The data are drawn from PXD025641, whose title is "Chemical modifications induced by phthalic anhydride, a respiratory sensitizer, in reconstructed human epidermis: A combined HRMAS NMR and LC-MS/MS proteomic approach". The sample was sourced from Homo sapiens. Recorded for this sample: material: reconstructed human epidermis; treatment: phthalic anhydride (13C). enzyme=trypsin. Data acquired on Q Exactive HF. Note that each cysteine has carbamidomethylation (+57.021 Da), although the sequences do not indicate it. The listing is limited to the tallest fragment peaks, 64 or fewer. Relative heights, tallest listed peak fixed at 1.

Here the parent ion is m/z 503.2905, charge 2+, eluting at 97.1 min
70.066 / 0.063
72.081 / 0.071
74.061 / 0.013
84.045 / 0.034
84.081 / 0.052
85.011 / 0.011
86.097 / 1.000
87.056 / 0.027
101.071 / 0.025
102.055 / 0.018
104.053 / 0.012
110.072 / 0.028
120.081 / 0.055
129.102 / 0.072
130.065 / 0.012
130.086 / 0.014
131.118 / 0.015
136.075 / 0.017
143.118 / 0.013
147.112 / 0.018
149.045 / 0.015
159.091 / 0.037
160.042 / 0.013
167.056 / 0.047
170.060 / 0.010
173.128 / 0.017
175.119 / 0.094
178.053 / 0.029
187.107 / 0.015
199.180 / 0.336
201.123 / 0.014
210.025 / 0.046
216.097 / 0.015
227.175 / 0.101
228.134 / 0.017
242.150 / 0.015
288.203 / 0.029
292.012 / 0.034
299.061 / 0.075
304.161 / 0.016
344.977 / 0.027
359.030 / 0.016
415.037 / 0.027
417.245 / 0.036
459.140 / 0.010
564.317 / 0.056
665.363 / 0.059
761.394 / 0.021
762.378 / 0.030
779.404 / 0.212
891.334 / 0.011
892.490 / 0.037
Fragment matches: y1 +R = 175.119; y2 +E = 304.161; y3 +L = 417.245; y4 +F = 564.317; y5 +T = 665.363; y6 +N = 779.404; y7 +L = 892.490; b2 +LL = 227.175; y6-H2O = 761.394; y6-NH3 = 762.378; a2 = 199.180; internal NT = 216.097; internal LN = 228.134; imm. T = 74.061; imm. E-H2O = 84.045; imm. L/I = 86.097; imm. N = 87.056; imm. E = 102.055; imm. F = 120.081
Sequence: LLNTFLER
Assignment confidence: 0.99
Next best: nothing close
Modifications: none | Theoretical neutral mass: 1004.5655 Da | Precursor error: +1.0 ppm | Share of listed intensity explained: 71% | Species: Homo sapiens | Neutral mass: 1004.566 Da | Stretches of unproven order: none